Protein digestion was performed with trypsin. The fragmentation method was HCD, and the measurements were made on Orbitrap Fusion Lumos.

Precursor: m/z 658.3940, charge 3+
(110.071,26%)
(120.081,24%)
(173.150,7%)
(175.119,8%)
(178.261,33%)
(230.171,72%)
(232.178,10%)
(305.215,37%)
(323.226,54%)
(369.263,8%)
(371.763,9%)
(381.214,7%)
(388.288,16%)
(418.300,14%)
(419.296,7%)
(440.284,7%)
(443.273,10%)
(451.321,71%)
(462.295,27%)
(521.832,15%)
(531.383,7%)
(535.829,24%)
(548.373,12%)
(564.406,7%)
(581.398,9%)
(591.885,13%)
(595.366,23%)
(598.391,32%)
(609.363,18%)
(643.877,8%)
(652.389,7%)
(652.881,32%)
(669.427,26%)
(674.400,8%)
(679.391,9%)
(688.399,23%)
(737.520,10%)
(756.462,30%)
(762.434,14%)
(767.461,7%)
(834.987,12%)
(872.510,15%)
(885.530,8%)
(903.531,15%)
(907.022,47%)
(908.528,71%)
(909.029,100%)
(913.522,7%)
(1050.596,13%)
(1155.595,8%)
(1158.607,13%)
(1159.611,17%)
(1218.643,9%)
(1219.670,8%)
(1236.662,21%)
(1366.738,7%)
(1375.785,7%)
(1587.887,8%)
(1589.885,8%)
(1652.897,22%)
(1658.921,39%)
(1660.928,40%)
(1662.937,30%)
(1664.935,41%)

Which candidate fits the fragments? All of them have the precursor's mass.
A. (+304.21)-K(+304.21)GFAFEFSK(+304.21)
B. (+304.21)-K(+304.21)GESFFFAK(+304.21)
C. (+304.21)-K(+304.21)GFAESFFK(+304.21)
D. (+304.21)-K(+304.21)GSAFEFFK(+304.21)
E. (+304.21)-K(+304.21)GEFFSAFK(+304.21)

Answer: E
Matches (b and y ions) = 4 for A, 8 for B, 7 for C, 7 for D and 15 for E.

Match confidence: 99%
Annotated peaks: y1 = 451.32; y2 = 598.39; y3 = 669.43; y4 = 756.46; y5 = 903.53; y6 = 1050.60; y8 = 1236.66; b1 = 737.52; b1(2+) = 369.26; b3(2+) = 462.30; b4(2+) = 535.83; b5(2+) = 609.36; b6(2+) = 652.88; b7 = 1375.79; b7(2+) = 688.40; y8-18 = 1218.64; b6-18(2+) = 643.88; b7-18(2+) = 679.39; precursor-18(3+) = 652.39; F immonium = 120.08; intact tag = 305.22